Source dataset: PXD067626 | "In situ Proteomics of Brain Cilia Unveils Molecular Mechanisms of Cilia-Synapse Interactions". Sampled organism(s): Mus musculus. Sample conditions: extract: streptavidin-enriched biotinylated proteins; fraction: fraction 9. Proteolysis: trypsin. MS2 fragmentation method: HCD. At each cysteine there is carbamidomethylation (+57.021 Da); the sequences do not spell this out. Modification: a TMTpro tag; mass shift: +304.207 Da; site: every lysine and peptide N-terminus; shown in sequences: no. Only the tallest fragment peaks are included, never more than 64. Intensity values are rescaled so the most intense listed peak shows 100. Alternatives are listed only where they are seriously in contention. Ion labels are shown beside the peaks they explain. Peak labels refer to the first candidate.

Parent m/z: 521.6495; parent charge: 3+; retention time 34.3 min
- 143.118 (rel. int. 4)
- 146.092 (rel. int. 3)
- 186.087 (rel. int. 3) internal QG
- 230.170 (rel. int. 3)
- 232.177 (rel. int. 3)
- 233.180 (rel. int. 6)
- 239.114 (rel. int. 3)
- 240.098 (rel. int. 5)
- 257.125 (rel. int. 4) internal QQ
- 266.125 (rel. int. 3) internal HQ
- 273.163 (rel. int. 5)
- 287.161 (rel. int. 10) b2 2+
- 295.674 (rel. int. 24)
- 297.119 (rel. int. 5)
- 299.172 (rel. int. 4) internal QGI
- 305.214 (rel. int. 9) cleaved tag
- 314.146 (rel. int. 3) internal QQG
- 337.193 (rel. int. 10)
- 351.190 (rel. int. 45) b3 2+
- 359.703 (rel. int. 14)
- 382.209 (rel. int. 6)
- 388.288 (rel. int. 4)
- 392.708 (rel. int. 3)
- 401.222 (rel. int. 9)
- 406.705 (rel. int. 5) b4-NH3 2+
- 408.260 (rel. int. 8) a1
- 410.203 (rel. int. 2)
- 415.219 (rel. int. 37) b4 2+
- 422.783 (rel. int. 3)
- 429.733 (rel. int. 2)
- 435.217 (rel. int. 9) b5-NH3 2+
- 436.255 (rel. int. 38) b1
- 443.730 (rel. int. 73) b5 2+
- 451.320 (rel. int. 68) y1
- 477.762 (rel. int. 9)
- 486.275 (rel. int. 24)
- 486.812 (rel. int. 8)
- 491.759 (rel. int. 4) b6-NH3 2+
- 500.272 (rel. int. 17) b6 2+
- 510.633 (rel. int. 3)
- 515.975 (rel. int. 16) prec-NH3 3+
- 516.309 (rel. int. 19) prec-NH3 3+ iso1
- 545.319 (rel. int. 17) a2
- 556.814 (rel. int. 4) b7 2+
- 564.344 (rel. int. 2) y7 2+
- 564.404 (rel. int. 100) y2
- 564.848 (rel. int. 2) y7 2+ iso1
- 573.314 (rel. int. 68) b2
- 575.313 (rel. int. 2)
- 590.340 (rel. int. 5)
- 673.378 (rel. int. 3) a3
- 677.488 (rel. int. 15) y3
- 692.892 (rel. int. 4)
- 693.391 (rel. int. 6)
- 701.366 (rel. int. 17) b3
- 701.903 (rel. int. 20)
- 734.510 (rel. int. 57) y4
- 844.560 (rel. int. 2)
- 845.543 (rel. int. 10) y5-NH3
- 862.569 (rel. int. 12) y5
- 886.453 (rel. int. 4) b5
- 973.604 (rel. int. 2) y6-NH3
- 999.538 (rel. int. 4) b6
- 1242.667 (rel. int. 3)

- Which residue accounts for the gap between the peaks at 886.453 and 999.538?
  A difference of 113.085 is observed; it matches leucine or isoleucine (L/I), residue mass 113.084.

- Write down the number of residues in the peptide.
  8 amino acid residues.

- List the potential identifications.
  MHQQGILK
Certainty: 99%

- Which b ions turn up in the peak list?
  b1, b2, b3, b4, b5, b6 and b7.

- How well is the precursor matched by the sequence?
  The m/z should be 521.6493 in theory, so the error is +0.5 ppm.